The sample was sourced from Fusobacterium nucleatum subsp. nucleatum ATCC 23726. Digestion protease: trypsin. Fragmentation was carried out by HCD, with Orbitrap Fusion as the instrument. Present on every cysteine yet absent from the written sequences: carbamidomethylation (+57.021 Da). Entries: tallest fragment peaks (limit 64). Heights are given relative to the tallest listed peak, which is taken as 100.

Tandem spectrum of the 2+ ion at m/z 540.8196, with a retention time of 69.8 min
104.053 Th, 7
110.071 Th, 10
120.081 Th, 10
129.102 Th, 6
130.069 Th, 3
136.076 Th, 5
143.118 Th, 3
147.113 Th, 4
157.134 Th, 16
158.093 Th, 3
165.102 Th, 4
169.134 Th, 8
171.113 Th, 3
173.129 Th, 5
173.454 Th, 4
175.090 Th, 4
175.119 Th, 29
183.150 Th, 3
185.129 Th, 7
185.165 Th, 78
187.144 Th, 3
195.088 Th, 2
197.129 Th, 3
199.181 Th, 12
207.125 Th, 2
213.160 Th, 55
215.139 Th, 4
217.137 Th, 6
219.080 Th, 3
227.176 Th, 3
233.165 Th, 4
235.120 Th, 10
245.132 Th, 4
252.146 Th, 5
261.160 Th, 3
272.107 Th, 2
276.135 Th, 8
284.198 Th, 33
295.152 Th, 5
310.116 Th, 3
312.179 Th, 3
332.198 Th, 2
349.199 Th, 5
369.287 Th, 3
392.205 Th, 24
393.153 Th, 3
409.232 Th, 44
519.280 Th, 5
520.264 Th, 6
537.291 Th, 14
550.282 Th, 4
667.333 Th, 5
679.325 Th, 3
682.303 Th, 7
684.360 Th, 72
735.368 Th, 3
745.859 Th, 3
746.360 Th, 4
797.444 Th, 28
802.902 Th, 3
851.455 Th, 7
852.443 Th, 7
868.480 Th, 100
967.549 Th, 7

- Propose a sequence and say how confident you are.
    LVAIFQPHR (99%)

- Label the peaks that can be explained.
  - 110.07: Imm-H
- 120.08: Imm-F
- 143.12: int. VA-CO
- 157.13: int. AI-CO
- 158.09: y(1)-NH3
- 171.11: int. VA
- 175.12: y(1)
- 185.13: int. AI
- 185.17: a(2)
- 207.13: int. PH-CO
- 213.16: b(2)
- 233.17: int. IF-CO
- 235.12: int. PH
- 261.16: int. IF
- 276.14: int. FQ
- 284.20: b(3)
- 295.15: y(2)-NH3
- 312.18: y(2)
- 332.20: int. AIF
- 392.21: y(3)-NH3
- 409.23: y(3)
- 519.28: y(4)-H2O
- 520.26: y(4)-NH3
- 537.29: y(4)
- 667.33: y(5)-NH3
- 684.36: y(5)
- 797.44: y(6)
- 851.46: y(7)-NH3
- 868.48: y(7)
- 967.55: y(8)

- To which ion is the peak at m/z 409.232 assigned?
  m/z 409.232 represents y(3), namely the last 3 residues (PHR), charge 1+.

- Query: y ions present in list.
  y1, y2, y3, y4, y5, y6, y7 and y8.

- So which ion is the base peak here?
  For m/z 868.480, the assignment is y(7): the last 7 residues (AIFQPHR), charge 1+.

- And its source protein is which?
  UDP-N-acetylmuramate--L-alanine ligase (murC, Q8RDQ2), residues 363 to 371.